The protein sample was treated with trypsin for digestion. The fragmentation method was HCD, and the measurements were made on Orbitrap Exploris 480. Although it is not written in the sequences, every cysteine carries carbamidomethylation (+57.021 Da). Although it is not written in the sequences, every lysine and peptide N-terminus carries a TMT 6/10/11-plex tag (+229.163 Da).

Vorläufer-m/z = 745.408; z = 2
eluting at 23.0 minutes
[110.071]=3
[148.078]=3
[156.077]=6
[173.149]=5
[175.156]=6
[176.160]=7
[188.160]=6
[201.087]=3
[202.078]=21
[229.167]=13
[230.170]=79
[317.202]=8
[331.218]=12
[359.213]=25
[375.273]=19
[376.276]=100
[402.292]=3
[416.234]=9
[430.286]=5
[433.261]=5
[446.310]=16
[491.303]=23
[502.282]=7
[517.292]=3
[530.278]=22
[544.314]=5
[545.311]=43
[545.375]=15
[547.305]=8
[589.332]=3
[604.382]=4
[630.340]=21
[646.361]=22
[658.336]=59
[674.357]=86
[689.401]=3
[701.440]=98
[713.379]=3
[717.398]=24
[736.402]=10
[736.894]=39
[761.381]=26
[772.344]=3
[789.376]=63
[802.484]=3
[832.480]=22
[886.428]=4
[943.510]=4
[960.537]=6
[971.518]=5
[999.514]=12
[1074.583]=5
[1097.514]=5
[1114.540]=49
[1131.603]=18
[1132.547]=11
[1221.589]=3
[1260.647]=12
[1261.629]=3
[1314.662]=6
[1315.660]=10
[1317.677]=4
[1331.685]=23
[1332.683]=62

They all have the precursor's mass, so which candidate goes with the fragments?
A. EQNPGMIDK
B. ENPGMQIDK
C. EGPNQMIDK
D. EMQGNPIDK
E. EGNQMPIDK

Choice E (EGNQMPIDK).

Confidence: very high, 99%
Annotated peaks: intact tag 230.170, a1+ 331.218, b1+ 359.213, y1+ 376.276, b2+ 416.234, y2+ 491.303, a3+ 502.282, b3+ 530.278, y3+ 604.382, a4+ 630.340, b4+ 658.336, y4+ 701.440, parent-H2O++ 736.402, parent-NH3++ 736.894, a5+ 761.381, b5-NH3+ 772.344, b5+ 789.376, y5+ 832.480, b6+ 886.428, y6-NH3+ 943.510, y6+ 960.537, a7+ 971.518, b7+ 999.514, y7+ 1074.583, b8-NH3+ 1097.514, b8+ 1114.540, y8+ 1131.603